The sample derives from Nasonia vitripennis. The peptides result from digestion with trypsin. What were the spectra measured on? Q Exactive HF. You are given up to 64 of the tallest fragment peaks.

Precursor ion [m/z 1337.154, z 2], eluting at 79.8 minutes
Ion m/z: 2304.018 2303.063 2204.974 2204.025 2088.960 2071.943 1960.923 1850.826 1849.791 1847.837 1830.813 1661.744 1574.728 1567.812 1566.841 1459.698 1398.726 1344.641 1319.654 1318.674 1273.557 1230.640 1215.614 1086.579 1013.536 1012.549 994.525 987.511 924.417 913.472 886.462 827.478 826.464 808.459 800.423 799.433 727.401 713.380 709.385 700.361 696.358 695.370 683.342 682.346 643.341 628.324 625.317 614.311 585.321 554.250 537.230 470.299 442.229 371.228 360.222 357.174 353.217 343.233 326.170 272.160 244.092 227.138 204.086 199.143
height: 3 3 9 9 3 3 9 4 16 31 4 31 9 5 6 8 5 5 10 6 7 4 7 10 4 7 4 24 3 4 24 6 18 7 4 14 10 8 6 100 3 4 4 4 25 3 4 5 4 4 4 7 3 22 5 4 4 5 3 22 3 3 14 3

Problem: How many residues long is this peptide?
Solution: 25 residues long.

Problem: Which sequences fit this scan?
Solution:
* TAVVVDQLWSDDEEVTSVGPGENVK (prob. 99%)

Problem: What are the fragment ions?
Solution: 199.14 int VV; 244.09 int DQ; 272.16 b3; 343.23 a4; 353.22 b4-H2O; 357.17 int DQL; 360.22 y3; 371.23 b4; 442.23 int VVDQ; 470.30 b5; 585.32 b6; 643.34 y6; 682.35 y7-H2O; 683.34 y7-NH3; 695.37 b7-H2O; 696.36 b7-NH3; 700.36 y7; 713.38 b7; 799.43 y8; 808.46 b8-H2O; 826.46 b8; 886.46 y9; 924.42 y17(2+); 987.51 y10; 994.53 b9-H2O; 1012.55 b9; 1086.58 y11; 1215.61 y12; 1344.64 y13; 1459.70 y14; 1574.73 y15; 1661.74 y16; 1830.81 y17-NH3; 1847.84 y17; 1960.92 y18; 2071.94 y19-NH3; 2088.96 y19; 2204.03 y20; 2303.06 y21

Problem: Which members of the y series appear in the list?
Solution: y3, y6, y7, y8, y9, y10, y11, y12, y13, y14, y15, y16, y17, y18, y19, y20 and y21.